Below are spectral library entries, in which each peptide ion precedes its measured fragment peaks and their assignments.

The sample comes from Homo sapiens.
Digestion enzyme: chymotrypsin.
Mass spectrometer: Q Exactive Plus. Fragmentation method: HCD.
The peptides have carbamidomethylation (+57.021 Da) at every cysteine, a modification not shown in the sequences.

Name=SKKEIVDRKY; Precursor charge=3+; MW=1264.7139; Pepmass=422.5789
102.056 4 "imm E" / 110.072 23 / 129.102 100 / 136.076 32 "imm Y" / 139.021 8 / 165.055 6 / 171.077 4 / 182.081 7 "y(1)+"
198.123 4 "b(2)-H2O+" / 216.135 10 "b(2)+" / 233.642 13 "y(3)++" / 240.135 6 / 241.119 4 / 279.684 7 / 280.185 8 / 303.216 5
320.705 4 / 329.220 10 / 340.689 4 "y(5)++" / 362.221 5 / 368.223 5 / 388.224 4 "y(6)-H2O++" / 392.216 4 "b(7)-NH3++" / 416.905 12 "parent-NH3+++"
444.273 4 / 452.746 6 "y(7)-H2O++" / 466.276 5 "y(3)+" / 473.272 5 "b(4)+" / 517.293 6 "y(8)-NH3++" / 525.800 30 "y(8)++" / 542.822 4 "b(9)++" / 551.833 8
552.332 9 / 581.305 31 "y(4)+" / 589.852 4 "y(9)++" / 680.369 20 "y(5)+" / 741.411 4 / 793.453 9 "y(6)+" / 922.489 12 "y(7)+" / 923.507 6
Confidence in the match: secure, 99%